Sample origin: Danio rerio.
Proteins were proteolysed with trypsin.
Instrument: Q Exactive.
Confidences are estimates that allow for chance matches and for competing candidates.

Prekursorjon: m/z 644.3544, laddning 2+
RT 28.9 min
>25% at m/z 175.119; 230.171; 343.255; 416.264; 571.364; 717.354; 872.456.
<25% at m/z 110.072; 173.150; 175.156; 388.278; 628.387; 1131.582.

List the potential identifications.
(+229.16)-LLDGEDIQR - 99%

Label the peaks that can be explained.
175.119 is y1 +R; 416.264 is y3 +IQ; 717.354 is y6 +GED; 343.255 is b1 +(+229.16)-L; 571.364 is b3 +LD; 628.387 is b4 +G; 872.456 is b6 +ED; 230.171 is whole tag

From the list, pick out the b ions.
b1, b3, b4 and b6.

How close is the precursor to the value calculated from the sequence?
Error -7.0 ppm vs. calculated m/z 644.3589.

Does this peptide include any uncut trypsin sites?
No missed sites.